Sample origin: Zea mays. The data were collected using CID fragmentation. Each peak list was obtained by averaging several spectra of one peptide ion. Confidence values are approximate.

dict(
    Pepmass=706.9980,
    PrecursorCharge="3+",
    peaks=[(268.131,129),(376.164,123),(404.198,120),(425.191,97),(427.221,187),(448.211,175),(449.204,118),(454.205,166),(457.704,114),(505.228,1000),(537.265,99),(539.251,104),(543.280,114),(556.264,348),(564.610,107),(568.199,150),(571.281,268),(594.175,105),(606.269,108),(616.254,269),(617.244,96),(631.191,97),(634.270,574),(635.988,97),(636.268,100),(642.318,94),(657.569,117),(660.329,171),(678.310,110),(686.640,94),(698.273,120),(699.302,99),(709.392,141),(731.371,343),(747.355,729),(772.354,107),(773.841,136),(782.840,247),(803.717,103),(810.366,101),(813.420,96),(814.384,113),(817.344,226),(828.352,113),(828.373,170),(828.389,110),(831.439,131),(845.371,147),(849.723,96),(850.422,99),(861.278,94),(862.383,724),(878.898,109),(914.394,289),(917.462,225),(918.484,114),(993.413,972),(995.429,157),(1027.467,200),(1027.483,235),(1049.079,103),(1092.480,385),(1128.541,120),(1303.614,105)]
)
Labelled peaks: 427.221 (b4) | 448.211 (y4) | 505.228 (y5) | 539.251 (b5-NH3) | 556.264 (b5) | 571.281 (internal PC(+57.02)TLV) | 616.254 (y6-H2O) | 617.244 (y6-NH3) | 634.270 (y6) | 747.355 (y7) | 773.841 (y14-NH3^2) | 845.371 (y8-NH3) | 862.383 (y8) | 914.394 (b8) | 993.413 (y9) | 1027.483 (b9) | 1092.480 (y10)
Top candidate: AQNIEPC(+57.02)TLVMDLEGTDGR - firm, 99%
Modified residues: carbamidomethylation on C7
Chemical formula: C86H143N25O33S2
Calculated monoisotopic mass: 2117.9722 Da
Bonds covered: 10 of 18
Order not shown by the fragments: A1-I4, P6-T8, T16-R19